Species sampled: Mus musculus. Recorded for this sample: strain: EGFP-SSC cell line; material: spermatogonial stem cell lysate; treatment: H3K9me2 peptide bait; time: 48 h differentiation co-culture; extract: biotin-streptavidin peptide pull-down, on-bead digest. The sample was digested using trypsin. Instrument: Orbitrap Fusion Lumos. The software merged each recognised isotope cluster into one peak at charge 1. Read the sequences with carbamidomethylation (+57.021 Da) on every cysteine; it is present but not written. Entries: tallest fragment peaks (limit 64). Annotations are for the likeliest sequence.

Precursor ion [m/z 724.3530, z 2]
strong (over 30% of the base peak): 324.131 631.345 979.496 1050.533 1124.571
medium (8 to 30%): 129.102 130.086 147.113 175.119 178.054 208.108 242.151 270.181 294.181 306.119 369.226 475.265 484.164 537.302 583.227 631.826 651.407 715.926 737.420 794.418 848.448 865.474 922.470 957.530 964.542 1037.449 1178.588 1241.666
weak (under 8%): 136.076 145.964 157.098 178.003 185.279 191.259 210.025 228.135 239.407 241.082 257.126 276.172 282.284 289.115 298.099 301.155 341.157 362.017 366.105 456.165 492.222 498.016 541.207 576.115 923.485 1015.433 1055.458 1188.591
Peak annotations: y1 (147.113), y2 (294.181), y5 (537.302), y7 (737.420), y8 (865.474), y9 (964.542), y10 (1124.571), b3 (324.131), b4 (484.164), b5 (583.227), b10 (1055.458), y1-18 (129.102), y1-17 (130.086), y2-18 (276.172), y8-17 (848.448), b3-18 (306.119), b10-18 (1037.449), a4 (456.165)
Top candidate: DAHCVQTVGSVFK
Estimated probability: 0.99
Molecular formula: C62H98N18O20S
Theoretical neutral mass: 1446.6925 Da
Error: -0.8 ppm
Explained intensity: 33%
Order not shown by the fragments: D1-H3, T7-V8, G9-S10